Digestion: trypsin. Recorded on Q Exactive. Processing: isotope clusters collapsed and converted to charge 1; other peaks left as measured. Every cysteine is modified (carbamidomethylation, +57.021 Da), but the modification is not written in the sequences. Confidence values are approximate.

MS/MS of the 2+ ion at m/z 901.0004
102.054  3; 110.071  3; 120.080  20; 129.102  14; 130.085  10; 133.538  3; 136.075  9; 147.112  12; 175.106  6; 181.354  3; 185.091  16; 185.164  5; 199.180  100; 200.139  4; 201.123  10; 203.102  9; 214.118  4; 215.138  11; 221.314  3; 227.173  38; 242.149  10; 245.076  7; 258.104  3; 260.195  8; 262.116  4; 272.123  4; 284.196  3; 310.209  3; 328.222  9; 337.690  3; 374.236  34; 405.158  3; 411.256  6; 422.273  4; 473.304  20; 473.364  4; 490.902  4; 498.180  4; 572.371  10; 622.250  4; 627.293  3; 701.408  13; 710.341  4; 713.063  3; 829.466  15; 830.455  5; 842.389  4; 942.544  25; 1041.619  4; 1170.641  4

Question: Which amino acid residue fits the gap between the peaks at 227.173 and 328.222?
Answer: Taking the difference yields 101.049, in agreement with threonine (T), residue mass 101.048.

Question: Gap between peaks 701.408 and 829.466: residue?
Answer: Delta = 128.058; match: glutamine (Q) (residue mass 128.059).

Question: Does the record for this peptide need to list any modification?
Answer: No modifications to list.

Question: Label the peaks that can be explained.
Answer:
147.112,y1
260.195,y2
374.236,y3
473.304,y4
572.371,y5
701.408,y6
829.466,y7
942.544,y8
1041.619,y9
227.173,b2
328.222,b3
129.102,y1-18
130.085,y1-17
310.209,b3-18
411.256,b4-18
199.180,a2
175.106,int(TT-28)
185.091,int(TT-18)
203.102,int(TT)
214.118,int(VN)
215.138,int(IT)
242.149,int(LQ)
245.076,int(DE)
258.104,int(QE)
405.158,int(TTSD)
102.054,immonium E

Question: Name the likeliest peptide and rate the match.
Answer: IITTSDEVLQEVVNLK
P(correct): 99%

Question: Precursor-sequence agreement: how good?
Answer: -1.0 ppm, based on a calculated m/z of 901.0013.

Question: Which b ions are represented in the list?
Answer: b2 and b3.